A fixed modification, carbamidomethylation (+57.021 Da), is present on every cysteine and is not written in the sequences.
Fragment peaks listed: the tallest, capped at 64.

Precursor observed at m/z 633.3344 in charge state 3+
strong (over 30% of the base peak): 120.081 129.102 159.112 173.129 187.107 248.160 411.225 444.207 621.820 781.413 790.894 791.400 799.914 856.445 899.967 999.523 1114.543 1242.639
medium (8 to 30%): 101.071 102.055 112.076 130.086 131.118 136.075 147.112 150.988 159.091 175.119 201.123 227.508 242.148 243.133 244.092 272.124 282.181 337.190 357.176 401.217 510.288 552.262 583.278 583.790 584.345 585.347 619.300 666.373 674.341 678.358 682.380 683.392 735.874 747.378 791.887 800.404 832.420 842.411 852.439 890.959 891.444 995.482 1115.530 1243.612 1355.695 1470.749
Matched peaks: 147.11 y_1 +K, 248.16 y_2 +T, 411.23 y_3 +Y, 510.29 y_4 +V, 666.37 y_5 +K[Formyl], 781.41 y_6 +D, 852.44 y_7 +A, 999.52 y_8 +F, 1114.54 y_9 +D, 1242.64 y_10 +K, 621.82 y_10^2, 1355.70 y_11 +I, 678.36 y_11^2, 1470.75 y_12 +D, 735.87 y_12^2, 799.91 y_13^2 +Q, 856.45 y_14^2 +L, 899.97 y_15^2 +S, 187.11 b_2 +VS, 129.10 y_1-H2O, 130.09 y_1-NH3, 790.89 y_13-H2O^2, 791.40 y_13-NH3^2, 890.96 y_15-H2O^2, 891.44 y_15-NH3^2, 282.18 b_3-H2O, 159.11 a_2, 173.13 internal SL-CO, 201.12 internal SL, 242.15 internal LQ, 244.09 internal QD, 272.12 internal DK[Formyl], 357.18 internal LQD, 444.21 internal SLQD, 101.07 Imm-Q, 120.08 Imm-F, 136.08 Imm-Y
Proposed sequence: VSLQDIKDFADK[Formyl]VYTK
Confidence: 90%
Modifications: formylation on K12
Elemental formula: C86H136N20O28
Calculated mass: 1896.9833 Da
Bonds covered: 15 of 15
Precursor neutral mass: 1896.981 Da
Order not shown by the fragments: none

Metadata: The biological source of the sample is Saccharomyces cerevisiae. The digesting enzyme was trypsin. Acquired on Orbitrap Exploris 480.